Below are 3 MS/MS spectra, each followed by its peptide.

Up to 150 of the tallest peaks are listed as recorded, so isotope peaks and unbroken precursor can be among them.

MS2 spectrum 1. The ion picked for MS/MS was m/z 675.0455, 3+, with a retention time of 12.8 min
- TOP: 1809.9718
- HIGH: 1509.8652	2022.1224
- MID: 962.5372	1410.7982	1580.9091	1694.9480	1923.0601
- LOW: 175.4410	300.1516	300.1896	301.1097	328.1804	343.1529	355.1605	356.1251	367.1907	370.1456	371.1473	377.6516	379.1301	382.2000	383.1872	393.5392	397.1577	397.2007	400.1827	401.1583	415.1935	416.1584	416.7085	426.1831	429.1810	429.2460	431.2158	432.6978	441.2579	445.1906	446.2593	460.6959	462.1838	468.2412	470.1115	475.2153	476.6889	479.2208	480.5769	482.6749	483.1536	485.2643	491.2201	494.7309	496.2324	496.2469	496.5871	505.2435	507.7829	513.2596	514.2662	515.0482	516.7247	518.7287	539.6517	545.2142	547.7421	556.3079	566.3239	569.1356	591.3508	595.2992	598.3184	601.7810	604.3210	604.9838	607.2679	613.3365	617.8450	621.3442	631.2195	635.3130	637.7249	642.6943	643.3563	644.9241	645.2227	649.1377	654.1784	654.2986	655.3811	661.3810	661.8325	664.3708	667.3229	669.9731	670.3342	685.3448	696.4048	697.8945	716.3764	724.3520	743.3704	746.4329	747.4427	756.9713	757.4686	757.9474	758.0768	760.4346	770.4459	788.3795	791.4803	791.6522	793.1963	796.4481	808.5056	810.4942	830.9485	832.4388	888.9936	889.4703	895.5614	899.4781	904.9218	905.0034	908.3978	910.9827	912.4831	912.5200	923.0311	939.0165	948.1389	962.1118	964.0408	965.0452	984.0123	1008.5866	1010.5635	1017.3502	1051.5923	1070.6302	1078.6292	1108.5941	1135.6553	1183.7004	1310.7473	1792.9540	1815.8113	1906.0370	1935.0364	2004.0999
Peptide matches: {"VLDNAVTQIRPLQQQ(deam)GIK selected as M+1": 0.90}
Explained peaks: {"1809.9718": "y16", "2022.1224": "p", "1509.8652": "y13", "1410.7982": "y12", "1694.9480": "y15", "1580.9091": "y14", "1923.0601": "y17", "1792.9540": "y16-NH3", "1906.0370": "y17-NH3", "591.3508": "y10++", "514.2662": "b5 isotope", "595.2992": "b6-NH3", "513.2596": "b5", "655.3811": "y11++", "496.2324": "b5-NH3", "446.2593": "y4", "300.1516": "internal Q(deam)GI", "685.3448": "y6-NH3", "300.1896": "a3", "746.4329": "y13-H2O++", "912.5200": "y8", "400.1827": "internal DNAV", "1051.5923": "y9-NH3"}

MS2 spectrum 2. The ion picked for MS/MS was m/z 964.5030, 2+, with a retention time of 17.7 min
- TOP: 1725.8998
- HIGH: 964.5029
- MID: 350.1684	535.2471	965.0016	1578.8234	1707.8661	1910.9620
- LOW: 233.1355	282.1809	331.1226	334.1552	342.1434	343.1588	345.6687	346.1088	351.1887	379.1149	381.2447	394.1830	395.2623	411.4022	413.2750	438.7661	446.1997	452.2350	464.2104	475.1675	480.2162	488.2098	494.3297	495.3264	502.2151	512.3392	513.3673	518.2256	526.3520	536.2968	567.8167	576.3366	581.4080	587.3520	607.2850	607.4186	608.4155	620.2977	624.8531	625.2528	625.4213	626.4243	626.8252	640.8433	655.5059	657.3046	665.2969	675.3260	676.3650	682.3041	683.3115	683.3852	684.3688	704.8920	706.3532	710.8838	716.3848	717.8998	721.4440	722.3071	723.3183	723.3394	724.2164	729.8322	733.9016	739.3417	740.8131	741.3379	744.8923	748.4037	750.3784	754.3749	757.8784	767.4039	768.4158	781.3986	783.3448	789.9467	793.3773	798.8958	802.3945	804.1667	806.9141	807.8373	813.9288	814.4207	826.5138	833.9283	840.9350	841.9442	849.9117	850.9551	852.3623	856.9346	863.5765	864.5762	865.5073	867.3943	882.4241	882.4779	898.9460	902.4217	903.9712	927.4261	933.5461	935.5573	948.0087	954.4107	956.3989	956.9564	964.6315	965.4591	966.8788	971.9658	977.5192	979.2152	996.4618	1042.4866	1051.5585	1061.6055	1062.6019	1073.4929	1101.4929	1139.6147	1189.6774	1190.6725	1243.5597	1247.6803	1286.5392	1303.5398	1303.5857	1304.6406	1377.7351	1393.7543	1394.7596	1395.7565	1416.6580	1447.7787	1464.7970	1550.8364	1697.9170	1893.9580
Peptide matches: {"VLLSVLGNHQGAGFANFPS": 0.99}
Explained peaks: {"1725.8998": "b17", "964.5029": "p++", "1578.8234": "b16", "1707.8661": "b17-H2O", "965.0016": "p++ isotope", "535.2471": "y5", "350.1684": "y3", "1464.7970": "b15", "1303.5857": "y13", "1550.8364": "a16", "867.3943": "y9", "512.3392": "b5", "464.2104": "y4", "933.5461": "b9", "1189.6774": "b12", "494.3297": "b5-H2O", "395.2623": "b4-H2O", "739.3417": "y7", "518.2256": "y5-NH3", "413.2750": "b4", "722.3071": "y7-NH3", "1416.6580": "y14", "665.2969": "y6-NH3", "781.3986": "b16-NH3++", "1061.6055": "b10", "849.9117": "y17-NH3++", "446.1997": "y4-H2O", "625.4213": "b6", "1062.6019": "b10 isotope", "1286.5392": "y13-NH3", "793.3773": "y16-NH3++", "1393.7543": "b14", "394.1830": "internal HQGA", "1447.7787": "b15-NH3", "607.4186": "b6-H2O", "1190.6725": "b12 isotope"}

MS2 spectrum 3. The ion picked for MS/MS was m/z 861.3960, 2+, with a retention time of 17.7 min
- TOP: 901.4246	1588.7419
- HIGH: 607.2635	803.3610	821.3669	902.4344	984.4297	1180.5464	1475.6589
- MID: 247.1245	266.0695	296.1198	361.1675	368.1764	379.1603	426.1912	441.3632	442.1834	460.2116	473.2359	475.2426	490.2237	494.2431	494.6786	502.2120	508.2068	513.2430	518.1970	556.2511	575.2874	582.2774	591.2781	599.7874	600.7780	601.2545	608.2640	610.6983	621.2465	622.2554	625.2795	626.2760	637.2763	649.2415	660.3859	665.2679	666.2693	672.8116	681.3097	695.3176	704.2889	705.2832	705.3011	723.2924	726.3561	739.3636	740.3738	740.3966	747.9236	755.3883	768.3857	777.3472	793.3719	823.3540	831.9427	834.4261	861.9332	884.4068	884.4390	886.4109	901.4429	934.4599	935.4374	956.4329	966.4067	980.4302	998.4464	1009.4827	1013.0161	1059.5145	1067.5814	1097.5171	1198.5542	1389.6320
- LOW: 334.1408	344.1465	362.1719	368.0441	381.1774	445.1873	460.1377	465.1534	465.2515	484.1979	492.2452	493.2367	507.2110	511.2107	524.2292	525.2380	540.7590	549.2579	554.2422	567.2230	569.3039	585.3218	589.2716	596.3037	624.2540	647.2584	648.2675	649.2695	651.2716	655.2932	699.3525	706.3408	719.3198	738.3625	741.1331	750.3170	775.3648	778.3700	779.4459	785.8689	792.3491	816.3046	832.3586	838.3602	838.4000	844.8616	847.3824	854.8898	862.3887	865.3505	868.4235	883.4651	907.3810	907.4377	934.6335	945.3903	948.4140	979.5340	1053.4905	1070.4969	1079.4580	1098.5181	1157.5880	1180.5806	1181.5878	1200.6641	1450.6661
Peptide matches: {"TVDEGYGVYLTYNLD": 0.99}
Explained peaks: {"1588.7419": "b14", "901.4246": "y7", "803.3610": "b8-H2O", "902.4344": "y7 isotope", "984.4297": "b9", "1180.5464": "b11-H2O", "821.3669": "b8", "607.2635": "y5-H2O", "1475.6589": "b13", "379.1603": "internal TYN", "608.2640": "y5-H2O isotope", "637.2763": "a6", "1097.5171": "b10", "1198.5542": "b11", "361.1675": "y3", "502.2120": "b5", "793.3719": "a8", "966.4067": "b9-H2O", "884.4068": "y7-NH3", "247.1245": "y2", "956.4329": "a9", "1389.6320": "y12-NH3", "625.2795": "y5", "665.2679": "b6", "704.2889": "b7-H2O", "1098.5181": "b10 isotope", "507.2110": "y4-NH3", "445.1873": "b4", "492.2452": "internal LTYN", "738.3625": "y6", "524.2292": "y4", "647.2584": "b6-H2O", "344.1465": "y3-NH3", "362.1719": "y3 isotope", "484.1979": "b5-H2O"}

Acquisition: Digestion enzyme: trypsin. Instrument: timsTOF Pro; fragmentation: CID.